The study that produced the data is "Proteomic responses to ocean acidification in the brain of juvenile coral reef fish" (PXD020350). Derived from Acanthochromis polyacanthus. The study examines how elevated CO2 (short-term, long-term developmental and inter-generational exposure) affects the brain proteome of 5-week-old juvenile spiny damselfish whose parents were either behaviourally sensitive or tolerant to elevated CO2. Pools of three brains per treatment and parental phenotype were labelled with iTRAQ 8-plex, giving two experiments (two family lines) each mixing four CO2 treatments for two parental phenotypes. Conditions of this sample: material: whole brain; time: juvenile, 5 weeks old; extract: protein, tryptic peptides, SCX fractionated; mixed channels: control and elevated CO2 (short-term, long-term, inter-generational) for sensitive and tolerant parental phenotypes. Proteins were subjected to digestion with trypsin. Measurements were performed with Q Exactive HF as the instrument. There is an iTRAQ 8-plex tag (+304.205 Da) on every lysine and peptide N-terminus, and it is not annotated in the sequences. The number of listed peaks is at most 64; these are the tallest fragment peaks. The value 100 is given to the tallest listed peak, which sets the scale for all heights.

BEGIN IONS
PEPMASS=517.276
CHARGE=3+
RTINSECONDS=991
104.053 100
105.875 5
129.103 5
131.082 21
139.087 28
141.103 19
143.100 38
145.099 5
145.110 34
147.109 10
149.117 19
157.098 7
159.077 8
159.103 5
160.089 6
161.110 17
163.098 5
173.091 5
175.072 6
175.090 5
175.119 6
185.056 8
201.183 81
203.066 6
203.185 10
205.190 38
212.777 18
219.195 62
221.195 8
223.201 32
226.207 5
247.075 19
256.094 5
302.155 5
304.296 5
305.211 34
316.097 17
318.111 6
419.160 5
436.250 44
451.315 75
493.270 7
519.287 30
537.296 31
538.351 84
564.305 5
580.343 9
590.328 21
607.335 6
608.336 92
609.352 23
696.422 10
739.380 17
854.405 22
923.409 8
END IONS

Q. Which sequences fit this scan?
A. {"MTAMDSASK": "firm"}

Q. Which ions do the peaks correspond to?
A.
104.053  M immonium
131.082  internal SA-CO
145.099  internal TA-CO
159.077  internal SA
173.091  internal TA
175.072  internal DS-CO
185.056  internal DS-H2O
203.066  internal DS
247.075  internal MD
305.211  tag ion
318.111  internal AMD
419.160  internal TAMD
436.250  b1
451.315  y1
519.287  b2-H2O
537.296  b2
538.351  y2
580.343  a3
590.328  b3-H2O
608.336  b3
696.422  y4
739.380  b4
854.405  b5
923.409  b6-H2O

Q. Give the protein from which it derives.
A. ATP synthase subunit gamma (A0A3Q1FEA9), residues 250 to 258.

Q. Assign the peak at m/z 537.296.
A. Ion b2 is the peak at m/z 537.296: the first 2 residues (MT), charge 1+.

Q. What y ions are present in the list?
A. y1, y2 and y4.